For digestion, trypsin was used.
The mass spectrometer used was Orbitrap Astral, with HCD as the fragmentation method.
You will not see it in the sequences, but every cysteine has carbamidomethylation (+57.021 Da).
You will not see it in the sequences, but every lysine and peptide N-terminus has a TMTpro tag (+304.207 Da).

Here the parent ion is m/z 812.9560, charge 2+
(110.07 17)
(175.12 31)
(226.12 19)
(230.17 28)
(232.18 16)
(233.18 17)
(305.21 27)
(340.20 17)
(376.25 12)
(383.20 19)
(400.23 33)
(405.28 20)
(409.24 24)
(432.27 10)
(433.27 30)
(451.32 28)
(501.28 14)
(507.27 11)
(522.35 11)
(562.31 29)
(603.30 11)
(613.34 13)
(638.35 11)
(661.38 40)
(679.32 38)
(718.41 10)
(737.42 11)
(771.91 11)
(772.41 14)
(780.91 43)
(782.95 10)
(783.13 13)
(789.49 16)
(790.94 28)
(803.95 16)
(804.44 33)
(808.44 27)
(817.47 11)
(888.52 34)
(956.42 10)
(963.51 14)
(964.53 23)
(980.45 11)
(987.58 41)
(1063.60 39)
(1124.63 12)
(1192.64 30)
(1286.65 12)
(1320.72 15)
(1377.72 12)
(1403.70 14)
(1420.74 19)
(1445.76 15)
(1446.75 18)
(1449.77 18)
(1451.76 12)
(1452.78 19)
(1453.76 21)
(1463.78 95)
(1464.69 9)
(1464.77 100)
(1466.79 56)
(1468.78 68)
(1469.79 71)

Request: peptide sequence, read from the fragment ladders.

The precursor m/z of 812.9560 at charge 2+ translates to a neutral mass of 1623.897 Da.

Reading from the C-terminal end, the y series starts at water plus a proton (19.018):
y1 175.12: +156.10 = R
y3 400.23: +225.11 = a gap that may be P + Q (this step gives no order)
y4 501.28: +101.05 = T
y5 638.35: +137.07 = H
y6 737.42: +99.07 = V
y7 808.44: +71.02 = A
y? 964.53: +156.09 = a gap that may be R, or G + V (this step gives no order)
y? 1063.60: +99.07 = V
y? 1192.64: +129.04 = E
Step from the final y ion to the whole peptide (MH+): 432.26 = Q with the terminal +304.21

Here is the b series, read from the N-terminus and starting from a proton (1.007):
b1 433.27: +432.26 = Q with the terminal +304.21
b2 562.31: +129.04 = E
b3 661.38: +99.07 = V
b4 718.41: +57.03 = G
b5 817.47: +99.06 = V
b6 888.52: +71.05 = A
b7 987.58: +99.06 = V
b8 1124.63: +137.05 = H

Combined: QEVGVAVHT[225.11]R. These steps give only the mass of each gap.

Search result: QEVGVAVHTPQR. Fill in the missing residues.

225.11 Da is PQ, whose residues add up to 225.111.
Calculated mass 1623.902 Da; observed 1623.897 Da.

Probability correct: 0.99
Fragment annotation: 175.12: y1+, 400.23: y3+, 501.28: y4+, 638.35: y5+, 737.42: y6+, 808.44: y7+, 964.53: y9+, 1063.60: y10+, 1192.64: y11+, 433.27: b1+, 562.31: b2+, 661.38: b3+, 718.41: b4+, 817.47: b5+, 888.52: b6+, 987.58: b7+, 1124.63: b8+, 613.34: b9++, 383.20: y3-NH3+, 405.28: a1+, 803.95: precursor-H2O++, 804.44: precursor-NH3++, 110.07: H immonium, 305.21: intact tag